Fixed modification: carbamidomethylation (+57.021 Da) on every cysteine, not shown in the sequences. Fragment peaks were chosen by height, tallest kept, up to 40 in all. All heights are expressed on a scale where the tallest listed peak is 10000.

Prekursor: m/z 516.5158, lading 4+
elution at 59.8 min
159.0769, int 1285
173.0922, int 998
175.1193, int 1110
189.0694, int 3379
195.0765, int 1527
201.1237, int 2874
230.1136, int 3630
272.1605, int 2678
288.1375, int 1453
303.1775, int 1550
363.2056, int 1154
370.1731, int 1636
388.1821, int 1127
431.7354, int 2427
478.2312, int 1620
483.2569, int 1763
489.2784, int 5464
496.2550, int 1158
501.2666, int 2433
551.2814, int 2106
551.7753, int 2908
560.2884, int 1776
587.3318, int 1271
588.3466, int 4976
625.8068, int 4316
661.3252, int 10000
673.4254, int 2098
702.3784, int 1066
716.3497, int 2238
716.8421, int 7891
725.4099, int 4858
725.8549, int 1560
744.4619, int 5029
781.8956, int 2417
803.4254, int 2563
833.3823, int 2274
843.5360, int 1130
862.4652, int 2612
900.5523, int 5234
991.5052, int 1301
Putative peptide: TQSALLQAMQEHHVS[Formyl]VAGK
Posterior probability: 0.85
Mods: formylation on S15 | Molecular formula: C87H143N27O29S | Theoretical neutral mass: 2062.0266 Da | Precursor error: +3.6 ppm | Share of listed intensity explained: 66% | Cleavages seen: 11 of 18 | Order not shown by the fragments: T1-Q2, S3-A4, L6-Q7, S15-K19
Annotated peaks: 159.0769 = int SA, 230.1136 = b2, 272.1605 = int SAL, 363.2056 = y7++, 370.1731 = b4-H2O, 388.1821 = b4, 431.7354 = y8++, 483.2569 = b5-H2O, 489.2784 = y5, 496.2550 = y9++, 501.2666 = b5, 551.2814 = y10-H2O++, 551.7753 = y10-NH3++, 560.2884 = y10++, 588.3466 = y6, 625.8068 = y11++, 661.3252 = y12++, 716.3497 = y13-H2O++, 716.8421 = y13-NH3++, 725.4099 = y7, 781.8956 = y14++, 862.4652 = y8, 991.5052 = y9

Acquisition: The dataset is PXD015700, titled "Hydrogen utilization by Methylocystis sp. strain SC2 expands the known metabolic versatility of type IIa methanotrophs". Sample: Methylocystis hydrogenophila. Sample details: strain: SC2; material: cells. Digestion of the proteins employed trypsin. Measured on Q Exactive.